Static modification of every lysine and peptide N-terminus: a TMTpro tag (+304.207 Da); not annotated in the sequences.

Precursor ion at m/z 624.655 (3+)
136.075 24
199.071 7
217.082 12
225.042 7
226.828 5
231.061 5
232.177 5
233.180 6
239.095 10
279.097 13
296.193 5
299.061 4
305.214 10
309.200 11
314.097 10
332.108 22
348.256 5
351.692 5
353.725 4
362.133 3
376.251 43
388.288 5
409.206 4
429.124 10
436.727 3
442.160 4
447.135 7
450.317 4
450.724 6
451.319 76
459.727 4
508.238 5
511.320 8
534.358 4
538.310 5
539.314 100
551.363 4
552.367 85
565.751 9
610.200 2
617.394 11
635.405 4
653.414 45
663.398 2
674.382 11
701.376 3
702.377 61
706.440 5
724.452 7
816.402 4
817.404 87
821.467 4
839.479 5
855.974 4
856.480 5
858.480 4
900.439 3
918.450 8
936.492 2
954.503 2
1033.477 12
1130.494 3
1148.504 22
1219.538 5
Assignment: AYYDTDDATTK (prob. 0.99)
Share of listed intensity explained: 82% | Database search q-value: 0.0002 | Measured neutral mass: 1870.943 Da
Annotated peaks:
136.075 24 immonium Y
199.071 7 int. DT-H2O
217.082 12 int. DT
225.042 7 n/a
226.828 5 n/a
231.061 5 int. DD
232.177 5 n/a
233.180 6 n/a
239.095 10 n/a
279.097 13 int. YD
296.193 5 n/a
299.061 4 n/a
305.214 10 cleaved tag
309.200 11 n/a
314.097 10 int. DTD-H2O
332.108 22 int. DTD
348.256 5 a1
351.692 5 n/a
353.725 4 y4-H2O++
362.133 3 n/a
376.251 43 b1
388.288 5 n/a
409.206 4 n/a
429.124 10 n/a
436.727 3 n/a
442.160 4 int. YYD
447.135 7 int. DTDD
450.317 4 n/a
450.724 6 n/a
451.319 76 y1
459.727 4 n/a
508.238 5 n/a
511.320 8 a2
534.358 4 y2-H2O
538.310 5 n/a
539.314 100 b2
551.363 4 n/a
552.367 85 y2
565.751 9 n/a
610.200 2 n/a
617.394 11 n/a
635.405 4 y3-H2O
653.414 45 y3
663.398 2 n/a
674.382 11 a3
701.376 3 n/a
702.377 61 b3
706.440 5 y4-H2O
724.452 7 y4
816.402 4 n/a
817.404 87 b4
821.467 4 y5-H2O
839.479 5 y5
855.974 4 n/a
856.480 5 n/a
858.480 4 n/a
900.439 3 b5-H2O
918.450 8 b5
936.492 2 y6-H2O
954.503 2 y6
1033.477 12 b6
1130.494 3 b7-H2O
1148.504 22 b7
1219.538 5 b8

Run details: The protease used was trypsin. The measurements were made on Orbitrap Fusion Lumos.